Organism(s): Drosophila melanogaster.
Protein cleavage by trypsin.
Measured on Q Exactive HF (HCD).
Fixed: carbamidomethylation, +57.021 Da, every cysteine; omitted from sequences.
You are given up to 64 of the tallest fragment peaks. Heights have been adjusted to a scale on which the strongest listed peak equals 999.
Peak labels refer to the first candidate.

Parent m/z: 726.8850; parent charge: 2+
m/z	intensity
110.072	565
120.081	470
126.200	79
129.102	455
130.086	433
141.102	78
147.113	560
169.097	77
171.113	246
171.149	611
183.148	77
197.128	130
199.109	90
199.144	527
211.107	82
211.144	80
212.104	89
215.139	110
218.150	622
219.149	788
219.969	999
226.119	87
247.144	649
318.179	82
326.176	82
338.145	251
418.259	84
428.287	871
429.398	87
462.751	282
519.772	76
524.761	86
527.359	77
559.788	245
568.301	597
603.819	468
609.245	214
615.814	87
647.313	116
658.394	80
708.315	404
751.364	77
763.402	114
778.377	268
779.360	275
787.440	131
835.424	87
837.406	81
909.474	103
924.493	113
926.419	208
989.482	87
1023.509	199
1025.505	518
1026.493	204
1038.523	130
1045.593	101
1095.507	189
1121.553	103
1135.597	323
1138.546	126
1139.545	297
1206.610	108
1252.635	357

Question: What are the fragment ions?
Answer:
* 147.113 = y1
* 218.150 = y2
* 428.287 = y4
* 527.359 = y5
* 658.394 = y6
* 787.440 = y7
* 924.493 = y8
* 462.751 = y8(2+)
* 519.772 = y9(2+)
* 1135.597 = y10
* 568.301 = y10(2+)
* 603.819 = y11(2+)
* 247.144 = b2
* 318.179 = b3
* 926.419 = b8
* 129.102 = y1-H2O
* 130.086 = y1-NH3
* 559.788 = y10-NH3(2+)
* 219.149 = a2
* 141.102 = AP-CO internal
* 169.097 = AP internal
* 171.113 = VA internal
* 183.148 = PL-CO internal
* 197.128 = VP internal
* 211.144 = PL internal
* 212.104 = PN internal
* 609.245 = PNHEM internal
* 708.315 = PNHEMV internal
* 110.072 = immonium H
* 120.081 = immonium F

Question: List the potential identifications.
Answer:
1. FVAPNHEMVPLAK: almost certain, 99%

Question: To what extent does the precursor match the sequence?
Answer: The calculated m/z equals 726.8870; accordingly, the error equals -2.8 ppm.

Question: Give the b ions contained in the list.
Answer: b2, b3 and b8.

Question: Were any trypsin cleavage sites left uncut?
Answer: Missed sites: 0.

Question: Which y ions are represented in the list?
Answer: y1, y2, y4, y5, y6, y7, y8, y9, y10 and y11.